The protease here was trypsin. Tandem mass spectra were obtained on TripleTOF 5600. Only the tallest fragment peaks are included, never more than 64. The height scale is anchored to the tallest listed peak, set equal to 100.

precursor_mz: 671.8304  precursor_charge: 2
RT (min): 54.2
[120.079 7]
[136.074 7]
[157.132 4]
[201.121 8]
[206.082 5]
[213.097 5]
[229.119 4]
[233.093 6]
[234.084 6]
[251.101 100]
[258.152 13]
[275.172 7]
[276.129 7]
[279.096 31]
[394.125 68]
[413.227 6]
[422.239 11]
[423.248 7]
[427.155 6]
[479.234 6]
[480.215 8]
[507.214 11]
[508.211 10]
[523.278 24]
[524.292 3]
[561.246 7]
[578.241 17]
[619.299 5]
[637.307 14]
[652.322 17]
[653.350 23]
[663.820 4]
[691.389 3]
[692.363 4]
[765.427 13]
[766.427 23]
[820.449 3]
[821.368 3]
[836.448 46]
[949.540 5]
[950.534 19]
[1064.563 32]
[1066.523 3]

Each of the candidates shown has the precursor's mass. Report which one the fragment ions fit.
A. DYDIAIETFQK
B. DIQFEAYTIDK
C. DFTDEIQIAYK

Chosen: A (DYDIAIETFQK).

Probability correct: 99%
Ions assigned:
m/z 120.079: imm(F)
m/z 136.074: imm(Y)
m/z 201.121: internal DI-CO
m/z 229.119: internal DI
m/z 251.101: a2
m/z 275.172: y2
m/z 279.096: b2
m/z 394.125: b3
m/z 422.239: y3
m/z 507.214: b4
m/z 523.278: y4
m/z 578.241: b5
m/z 652.322: y5
m/z 765.427: y6
m/z 836.448: y7
m/z 949.540: y8
m/z 1064.563: y9